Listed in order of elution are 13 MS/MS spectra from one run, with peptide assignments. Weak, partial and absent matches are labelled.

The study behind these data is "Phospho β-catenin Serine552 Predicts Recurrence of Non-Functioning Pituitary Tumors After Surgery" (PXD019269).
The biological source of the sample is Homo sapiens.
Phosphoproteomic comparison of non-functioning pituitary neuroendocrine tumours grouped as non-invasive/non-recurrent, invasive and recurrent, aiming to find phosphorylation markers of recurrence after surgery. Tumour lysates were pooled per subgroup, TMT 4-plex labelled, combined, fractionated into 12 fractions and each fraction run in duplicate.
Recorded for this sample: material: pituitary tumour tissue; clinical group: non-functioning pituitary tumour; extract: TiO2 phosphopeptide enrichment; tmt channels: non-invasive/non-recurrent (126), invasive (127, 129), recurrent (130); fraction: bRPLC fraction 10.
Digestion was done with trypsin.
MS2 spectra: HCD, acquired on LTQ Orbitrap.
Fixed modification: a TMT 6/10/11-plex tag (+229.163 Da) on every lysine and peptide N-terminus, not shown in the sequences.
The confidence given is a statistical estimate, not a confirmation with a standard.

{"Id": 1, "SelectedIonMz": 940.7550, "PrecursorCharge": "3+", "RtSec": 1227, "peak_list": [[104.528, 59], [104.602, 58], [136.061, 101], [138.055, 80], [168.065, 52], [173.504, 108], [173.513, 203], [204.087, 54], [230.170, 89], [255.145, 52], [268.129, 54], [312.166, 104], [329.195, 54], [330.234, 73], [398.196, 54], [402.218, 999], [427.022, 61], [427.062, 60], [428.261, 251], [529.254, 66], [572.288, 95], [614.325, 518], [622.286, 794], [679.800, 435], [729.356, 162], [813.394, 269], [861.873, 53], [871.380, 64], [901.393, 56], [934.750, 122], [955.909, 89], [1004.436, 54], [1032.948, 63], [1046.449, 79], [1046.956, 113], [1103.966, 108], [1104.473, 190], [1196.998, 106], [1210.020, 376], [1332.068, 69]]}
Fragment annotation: intact tag (230.170), y2-17 (255.145), internal P[+15.9949]GP (268.129), y3-17 (312.166), y3 (329.195), b2 (402.218), y4 (428.261), y10^2 (529.254), b4 (572.288), y6 (614.325), y12^2 (622.286), y13^2 (679.800), y7 (729.356), b7 (813.394), y17-18^2 (861.873), y9 (901.393), precursor-18^3 (934.750), y19^2 (955.909), y20^2 (1004.436), y21^2 (1032.948), b20^2 (1046.449), b20^2 iso1 (1046.956), b21^2 (1103.966), b21^2 iso1 (1104.473), b23^2 (1196.998), y25^2 (1210.020)
Leading candidate: GDP[+15.9949]GPSGPP[+15.9949]GPP[+15.9949]GDDGERGDDGEVGPR
Certainty: 65%

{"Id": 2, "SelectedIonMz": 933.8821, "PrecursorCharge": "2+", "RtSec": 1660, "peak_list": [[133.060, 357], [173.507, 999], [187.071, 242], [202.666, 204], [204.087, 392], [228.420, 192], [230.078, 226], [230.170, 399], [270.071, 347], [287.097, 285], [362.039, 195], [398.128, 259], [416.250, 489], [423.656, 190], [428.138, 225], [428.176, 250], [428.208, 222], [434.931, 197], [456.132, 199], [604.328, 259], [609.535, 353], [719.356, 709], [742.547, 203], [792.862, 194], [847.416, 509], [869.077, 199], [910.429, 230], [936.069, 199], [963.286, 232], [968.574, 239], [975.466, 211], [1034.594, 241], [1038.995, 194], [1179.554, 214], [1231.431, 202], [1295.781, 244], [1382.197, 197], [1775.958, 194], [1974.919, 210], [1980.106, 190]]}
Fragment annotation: y1 (133.060), y2-17 (230.078), intact tag (230.170), y3-17 (287.097), b1 (416.250), b3 (604.328), b4 (719.356), b5 (847.416), b6 (975.466)
Leading candidate: WTSDQQDDDGGEGNN
Certainty: 90%
Molecular formula: C71[13C]4H108N21[15N]O34; Intensity explained: 31%; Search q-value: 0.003

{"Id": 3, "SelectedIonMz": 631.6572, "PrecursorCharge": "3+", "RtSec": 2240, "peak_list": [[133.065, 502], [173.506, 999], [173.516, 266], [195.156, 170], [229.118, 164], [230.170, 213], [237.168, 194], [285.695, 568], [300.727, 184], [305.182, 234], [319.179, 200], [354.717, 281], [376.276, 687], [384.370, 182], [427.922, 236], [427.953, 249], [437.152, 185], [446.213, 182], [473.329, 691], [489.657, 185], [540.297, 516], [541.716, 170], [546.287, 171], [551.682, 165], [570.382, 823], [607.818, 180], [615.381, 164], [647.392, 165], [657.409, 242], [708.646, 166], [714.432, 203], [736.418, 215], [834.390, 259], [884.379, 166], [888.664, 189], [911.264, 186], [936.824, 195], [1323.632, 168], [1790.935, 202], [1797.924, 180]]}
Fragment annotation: intact tag (230.170), y2^2 (237.168), y3^2 (285.695), y1 (376.276), y2 (473.329), b4-98 (540.297), y3 (570.382), y4 (657.409), y5 (714.432), b6-98 (736.418), b6 (834.390)
Leading candidate: SPGS[+79.9663]PVGEGTGSPPK picked at isotope +1
Certainty: 80%
Close rivals: S[+79.9663]PGSPVGEGTGSPPK picked at isotope +1 (prob. 15%)
Too few site-determining ions to place the modification firmly.

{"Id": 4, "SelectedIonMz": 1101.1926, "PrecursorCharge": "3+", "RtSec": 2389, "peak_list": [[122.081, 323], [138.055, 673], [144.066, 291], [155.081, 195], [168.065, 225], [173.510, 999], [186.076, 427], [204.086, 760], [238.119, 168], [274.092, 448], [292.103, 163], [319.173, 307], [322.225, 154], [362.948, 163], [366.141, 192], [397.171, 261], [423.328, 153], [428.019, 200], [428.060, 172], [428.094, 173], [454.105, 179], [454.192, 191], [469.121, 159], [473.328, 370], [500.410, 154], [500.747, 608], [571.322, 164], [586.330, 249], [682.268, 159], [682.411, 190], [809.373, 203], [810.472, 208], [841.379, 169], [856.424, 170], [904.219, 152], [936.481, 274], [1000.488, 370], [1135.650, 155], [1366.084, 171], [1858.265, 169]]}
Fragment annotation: y3 (319.173), y10^2 (500.747), y6 (586.330), b5 (682.411), b6 (810.472), y17^2 (841.379), y10 (1000.488)
Leading candidate: GPQGLQGQQGGAGPTGPP[+15.9949]GEP[+15.9949]GDP[+15.9949]GPM[+15.9949]GPIGSR
Certainty: 25%
Close rivals: GPQGLQGQQGGAGPTGPP[+15.9949]GEP[+15.9949]GDP[+15.9949]GP[+15.9949]MGPIGSR (prob. 5%)
Too few site-determining ions to place the modification firmly.

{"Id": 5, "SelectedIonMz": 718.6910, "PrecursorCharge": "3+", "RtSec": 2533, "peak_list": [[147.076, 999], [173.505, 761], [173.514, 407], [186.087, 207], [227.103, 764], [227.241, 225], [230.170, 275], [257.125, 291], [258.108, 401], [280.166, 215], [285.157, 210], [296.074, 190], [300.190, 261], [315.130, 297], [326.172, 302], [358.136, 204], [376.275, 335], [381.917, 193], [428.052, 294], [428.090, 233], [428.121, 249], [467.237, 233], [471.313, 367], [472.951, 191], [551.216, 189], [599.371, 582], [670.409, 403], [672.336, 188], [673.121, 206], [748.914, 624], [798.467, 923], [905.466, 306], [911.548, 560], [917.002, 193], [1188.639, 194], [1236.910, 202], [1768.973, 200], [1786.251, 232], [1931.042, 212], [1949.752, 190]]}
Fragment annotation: y1 (147.076), intact tag (230.170), y2-18 (257.125), y2-17 (258.108), internal VGQ (285.157), y3-17 (315.130), internal PEV (326.172), internal DNQ (358.136), b2 (471.313), b3 (599.371), b4 (670.409), b5 (798.467), b6 (911.548)
Leading candidate: QLQAQIDNQNDPEVGQQ
Certainty: 90%
Molecular formula: C86[13C]4H145N26[15N]O34; Intensity explained: 43%; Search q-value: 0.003

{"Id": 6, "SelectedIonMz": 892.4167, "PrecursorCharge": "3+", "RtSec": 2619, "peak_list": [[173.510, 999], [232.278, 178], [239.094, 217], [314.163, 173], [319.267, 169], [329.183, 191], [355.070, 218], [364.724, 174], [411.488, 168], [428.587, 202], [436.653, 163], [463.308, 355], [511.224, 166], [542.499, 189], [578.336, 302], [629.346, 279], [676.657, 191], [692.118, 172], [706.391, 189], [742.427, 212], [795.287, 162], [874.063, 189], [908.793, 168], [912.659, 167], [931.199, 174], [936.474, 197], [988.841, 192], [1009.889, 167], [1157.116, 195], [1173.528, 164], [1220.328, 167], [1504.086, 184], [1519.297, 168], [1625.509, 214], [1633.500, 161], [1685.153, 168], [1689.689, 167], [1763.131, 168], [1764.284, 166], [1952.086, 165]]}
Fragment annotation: y2 (463.308), y3 (578.336), b4 (629.346), y4 (706.391), b5 (742.427), y6 (936.474)
Leading candidate: VDNALQS[+79.9663]GN[+0.9840]SQESVTEQDSK
Certainty: 50%
Close rivals: VDNALQS[+79.9663]GNSQ[+0.9840]ESVTEQDSK (prob. 15%); VDNALQ[+0.9840]S[+79.9663]GNSQESVTEQDSK (prob. 10%)

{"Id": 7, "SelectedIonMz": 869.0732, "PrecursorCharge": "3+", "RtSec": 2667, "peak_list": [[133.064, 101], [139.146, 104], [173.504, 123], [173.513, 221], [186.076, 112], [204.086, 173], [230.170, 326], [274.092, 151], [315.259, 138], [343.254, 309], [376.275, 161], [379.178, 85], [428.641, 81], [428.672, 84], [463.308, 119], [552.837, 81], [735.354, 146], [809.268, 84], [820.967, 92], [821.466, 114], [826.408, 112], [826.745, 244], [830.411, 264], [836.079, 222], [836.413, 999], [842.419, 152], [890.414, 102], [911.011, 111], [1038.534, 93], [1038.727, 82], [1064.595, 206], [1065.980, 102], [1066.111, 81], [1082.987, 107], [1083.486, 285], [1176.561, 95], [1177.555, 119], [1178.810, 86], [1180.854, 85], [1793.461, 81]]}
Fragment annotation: intact tag (230.170), a1 (315.259), b1 (343.254), y1 (376.275), b12-98^2 (735.354), precursor-98^3 (836.413), y13^2 (842.419), y7 (1038.534), y18-98^2 (1082.987)
Leading candidate: LPEQ[+0.9840]GS[+79.9663]SSRAEDSPEGYEK
Certainty: 50%

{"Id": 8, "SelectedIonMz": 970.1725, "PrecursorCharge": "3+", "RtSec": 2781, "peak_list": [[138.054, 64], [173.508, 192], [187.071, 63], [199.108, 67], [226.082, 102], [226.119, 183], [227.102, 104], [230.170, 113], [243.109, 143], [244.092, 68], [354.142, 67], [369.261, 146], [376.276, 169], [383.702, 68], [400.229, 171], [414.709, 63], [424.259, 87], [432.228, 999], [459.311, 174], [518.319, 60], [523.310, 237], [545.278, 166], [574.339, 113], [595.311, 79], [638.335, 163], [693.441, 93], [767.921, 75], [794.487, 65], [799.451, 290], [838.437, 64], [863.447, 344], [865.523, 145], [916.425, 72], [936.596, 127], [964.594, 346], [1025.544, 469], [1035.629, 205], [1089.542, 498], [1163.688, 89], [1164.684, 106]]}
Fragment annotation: no ion series assigned
Leading candidate: no peptide assigned

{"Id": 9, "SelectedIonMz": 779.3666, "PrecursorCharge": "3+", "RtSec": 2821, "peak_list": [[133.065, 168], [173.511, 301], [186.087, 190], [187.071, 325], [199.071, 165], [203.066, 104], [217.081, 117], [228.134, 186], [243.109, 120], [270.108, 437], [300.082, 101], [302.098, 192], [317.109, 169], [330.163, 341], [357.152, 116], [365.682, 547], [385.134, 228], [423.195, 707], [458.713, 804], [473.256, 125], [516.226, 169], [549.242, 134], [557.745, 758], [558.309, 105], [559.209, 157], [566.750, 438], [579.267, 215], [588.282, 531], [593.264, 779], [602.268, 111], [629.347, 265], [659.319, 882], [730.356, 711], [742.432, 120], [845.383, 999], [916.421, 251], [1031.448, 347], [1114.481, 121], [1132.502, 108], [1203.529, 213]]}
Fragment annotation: b2 (473.256), b7^2 (549.242), b3 (588.282), b5 (845.383)
Leading candidate: ENDQEHDESDNEVMGK picked at isotope +2
Certainty: 25%

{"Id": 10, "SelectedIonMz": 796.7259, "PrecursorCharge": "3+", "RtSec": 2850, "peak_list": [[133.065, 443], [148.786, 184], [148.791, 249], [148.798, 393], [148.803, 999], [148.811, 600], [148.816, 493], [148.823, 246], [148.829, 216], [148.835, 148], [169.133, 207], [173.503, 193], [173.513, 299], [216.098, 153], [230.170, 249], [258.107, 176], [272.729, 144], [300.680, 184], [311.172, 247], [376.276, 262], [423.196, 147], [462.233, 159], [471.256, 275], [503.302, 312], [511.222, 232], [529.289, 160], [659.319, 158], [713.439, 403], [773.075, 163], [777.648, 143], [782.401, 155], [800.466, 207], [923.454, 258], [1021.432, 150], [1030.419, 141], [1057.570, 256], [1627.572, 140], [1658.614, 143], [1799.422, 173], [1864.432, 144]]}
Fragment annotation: intact tag (230.170), y9-98^2 (462.233), b3 (503.302), y9^2 (511.222), b5 (713.439), b6 (800.466), y9-98 (923.454), y9 (1021.432), b8 (1057.570)
Leading candidate: ATTPLSQEPVNPPSEAS[+79.9663]PTR
Certainty: 65%
Close rivals: ATTPLSQEPVNPPS[+79.9663]EASPTR (prob. 15%); ATTPLSQEPVNPPSEASPT[+79.9663]R (prob. 10%)
Too few site-determining ions to place the modification firmly.

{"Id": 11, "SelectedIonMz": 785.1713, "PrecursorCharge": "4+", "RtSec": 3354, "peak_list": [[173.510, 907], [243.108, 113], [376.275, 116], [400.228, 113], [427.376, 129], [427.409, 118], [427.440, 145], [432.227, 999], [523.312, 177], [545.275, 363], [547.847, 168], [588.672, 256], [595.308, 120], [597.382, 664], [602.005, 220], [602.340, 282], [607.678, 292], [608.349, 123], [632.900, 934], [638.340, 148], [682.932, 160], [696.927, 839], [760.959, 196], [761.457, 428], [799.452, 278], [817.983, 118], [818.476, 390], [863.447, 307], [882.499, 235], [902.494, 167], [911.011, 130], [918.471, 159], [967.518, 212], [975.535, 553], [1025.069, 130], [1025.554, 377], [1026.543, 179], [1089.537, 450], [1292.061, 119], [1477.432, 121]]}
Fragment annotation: y1 (376.275), y5-64^2 (400.228), y5^2 (432.227), y2 (523.312), y7^2 (545.275), b8^2 (547.847), b9^2 (597.382), b10^2 (632.900), y3 (638.340), b11^2 (696.927), b12^2 (760.959), y5-64 (799.452), b13^2 (818.476), y5 (863.447), b14^2 (882.499), b15-17^2 (902.494), b15^2 (911.011), b16^2 (975.535), b17^2 (1025.069), y7 (1089.537)
Leading candidate: VLRPQVTAVAQQN[+0.9840]QGEVPEPQDM[+15.9949]K
Certainty: 75%
Close rivals: VLRPQVTAVAQQNQ[+0.9840]GEVPEPQDM[+15.9949]K (prob. 15%); VLRPQVTAVAQQ[+0.9840]NQGEVPEPQDM[+15.9949]K (prob. 10%)
Too few site-determining ions to place the modification firmly.

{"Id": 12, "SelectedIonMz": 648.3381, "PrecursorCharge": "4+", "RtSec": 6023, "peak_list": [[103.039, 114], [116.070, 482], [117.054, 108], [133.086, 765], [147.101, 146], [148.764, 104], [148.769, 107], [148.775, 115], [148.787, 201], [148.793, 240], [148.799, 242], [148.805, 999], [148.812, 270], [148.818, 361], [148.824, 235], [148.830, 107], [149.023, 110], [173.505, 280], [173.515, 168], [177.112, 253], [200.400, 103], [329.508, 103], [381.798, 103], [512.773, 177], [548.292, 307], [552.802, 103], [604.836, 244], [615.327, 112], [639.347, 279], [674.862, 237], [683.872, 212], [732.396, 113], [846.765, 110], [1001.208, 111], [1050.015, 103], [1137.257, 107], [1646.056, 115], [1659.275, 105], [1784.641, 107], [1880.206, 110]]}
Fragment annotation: y1 (116.070), b7^2 (512.773), b8^2 (548.292), b9^2 (604.836), b10-18^2 (639.347), b11-18^2 (674.862), b11^2 (683.872), b12^2 (732.396)
Leading candidate: NPLFDHAALSAPLPAPSS[+79.9663]PPALP picked at isotope +1
Certainty: 50%
Close rivals: NPLFDHAALSAPLPAPS[+79.9663]SPPALP picked at isotope +1 (prob. 5%); NPLFDHAALS[+79.9663]APLPAPSSPPALP picked at isotope +1 (prob. 5%)
Too few site-determining ions to place the modification firmly.

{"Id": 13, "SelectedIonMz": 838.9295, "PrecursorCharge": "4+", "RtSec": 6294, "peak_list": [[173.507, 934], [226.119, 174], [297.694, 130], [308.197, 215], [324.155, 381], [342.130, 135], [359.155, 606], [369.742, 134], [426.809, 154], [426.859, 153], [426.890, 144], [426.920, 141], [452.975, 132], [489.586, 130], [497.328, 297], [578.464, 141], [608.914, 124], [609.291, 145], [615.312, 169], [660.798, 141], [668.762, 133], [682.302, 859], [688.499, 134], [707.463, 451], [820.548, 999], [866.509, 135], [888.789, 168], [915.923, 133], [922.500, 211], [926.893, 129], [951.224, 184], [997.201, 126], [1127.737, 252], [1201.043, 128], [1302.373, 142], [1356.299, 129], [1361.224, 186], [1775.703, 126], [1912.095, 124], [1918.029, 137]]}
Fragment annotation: internal LPP (308.197), internal PPE (324.155), y3-17 (342.130), y3 (359.155), b3 (497.328), internal PTSPPE (609.291), internal PPPPPE (615.312), y6 (682.302), b5 (707.463), b6 (820.548), b9 (1127.737)
Leading candidate: APVPLLPPLPPPPPEPESSEDPTSPPEPQD
Certainty: 60%